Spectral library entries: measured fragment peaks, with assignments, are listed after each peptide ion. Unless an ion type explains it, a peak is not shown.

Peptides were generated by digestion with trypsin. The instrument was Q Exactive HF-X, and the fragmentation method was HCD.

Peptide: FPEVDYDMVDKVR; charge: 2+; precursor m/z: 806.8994
1. [102.057,0.055] Imm-E
2. [120.083,0.236] Imm-F
3. [136.078,0.039] Imm-Y
4. [175.121,0.171] y1
5. [199.111,0.127] int. PE-28
6. [217.137,0.372] a2
7. [227.106,0.423] int. PE
8. [245.132,0.378] b2
9. [274.191,0.058] y2
10. [326.176,0.216] int. PEV
11. [346.182,0.040] a3
12. [356.165,0.044] b3-18
13. [374.176,0.482] b3
14. [402.288,0.339] y3
15. [441.204,0.190] int. PEVD
16. [445.250,0.173] a4
17. [473.246,0.144] b4
18. [517.316,0.116] y4
19. [570.779,0.042] y9^2+
20. [588.274,0.154] b5
21. [616.386,0.092] y5
22. [620.315,0.137] y10^2+
23. [675.831,0.061] y11-18^2+
24. [684.836,0.118] y11^2+
25. [719.297,0.044] int. PEVDYD
26. [724.357,0.061] y12-18^2+
27. [733.363,1.000] y12^2+
28. [747.428,0.263] y6
29. [797.893,0.087] prec-18^2+
30. [862.456,0.259] y7
31. [866.369,0.054] b7
32. [1025.522,0.357] y8
33. [1140.551,0.613] y9
34. [1239.621,0.358] y10
35. [1350.654,0.043] y11-18
36. [1368.666,0.307] y11
37. [1465.721,0.044] y12
Confidence: 99%

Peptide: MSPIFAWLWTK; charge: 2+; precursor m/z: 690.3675
1. [104.055,0.151] Imm-M
2. [191.088,0.221] a2
3. [219.084,0.167] b2
4. [248.164,0.171] y2
5. [298.126,0.160] b3-18
6. [358.217,0.136] int. PIF
7. [434.245,0.220] y3
8. [547.332,0.127] y4
9. [581.337,0.238] y9^2+
10. [728.426,0.118] int. PIFAWL
11. [733.409,0.241] y5
12. [804.451,0.262] y6
13. [951.519,1.000] y7
14. [1064.605,0.188] y8
15. [1161.652,0.174] y9
Confidence: 90%

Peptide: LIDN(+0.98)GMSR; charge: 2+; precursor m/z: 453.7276
1. [175.122,0.330] y1
2. [199.183,0.856] a2
3. [227.179,0.110] b2
4. [393.194,0.082] y3
5. [450.219,0.451] y4
6. [565.247,0.287] y5
7. [680.276,1.000] y6
8. [793.361,0.180] y7
Confidence: 99%